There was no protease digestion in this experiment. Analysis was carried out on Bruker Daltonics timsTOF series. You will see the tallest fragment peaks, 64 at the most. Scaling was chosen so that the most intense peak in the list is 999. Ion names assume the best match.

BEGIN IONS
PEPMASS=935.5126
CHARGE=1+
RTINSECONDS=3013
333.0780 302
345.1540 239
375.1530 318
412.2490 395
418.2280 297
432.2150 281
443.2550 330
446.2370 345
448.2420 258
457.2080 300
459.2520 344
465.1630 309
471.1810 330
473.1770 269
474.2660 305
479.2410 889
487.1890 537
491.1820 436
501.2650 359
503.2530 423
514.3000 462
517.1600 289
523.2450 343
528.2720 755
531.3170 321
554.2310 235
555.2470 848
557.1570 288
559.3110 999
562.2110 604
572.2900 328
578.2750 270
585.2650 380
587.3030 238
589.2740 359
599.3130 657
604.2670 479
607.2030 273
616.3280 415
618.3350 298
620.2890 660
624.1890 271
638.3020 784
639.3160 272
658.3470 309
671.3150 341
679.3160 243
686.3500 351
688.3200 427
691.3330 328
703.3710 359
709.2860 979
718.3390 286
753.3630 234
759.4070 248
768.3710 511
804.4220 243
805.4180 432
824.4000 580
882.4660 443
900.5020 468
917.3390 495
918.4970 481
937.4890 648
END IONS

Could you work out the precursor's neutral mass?
The neutral mass is 934.505 Da, from (m/z − 1.00728) × 1.

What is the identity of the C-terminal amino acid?
Residue: leucine or isoleucine (L/I).

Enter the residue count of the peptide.
9 residues long.

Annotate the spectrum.
638.3020 y6 | 412.2490 b4 | 559.3110 b5 +F | 616.3280 b6 +G | 703.3710 b7 +S | 804.4220 b8 +T | 620.2890 y6-H2O | 805.4180 y8-NH3 | 599.3130 b6-NH3 | 686.3500 b7-NH3 | 531.3170 a5 | 918.4970 parent-NH3 | 432.2150 internal-LNFG | 446.2370 internal-ALNF | 639.3160 y6 isotope

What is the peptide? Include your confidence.
LALNFGSTL
Match confidence: 0.95
Not ruled out: none in contention

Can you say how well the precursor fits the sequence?
The expected m/z is 935.5197, making the error -7.5 ppm.

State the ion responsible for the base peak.
m/z 559.3110 is labelled b5, which refers to the first 5 residues (LALNF), charge 1+.

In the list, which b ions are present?
b4, b5, b6, b7 and b8.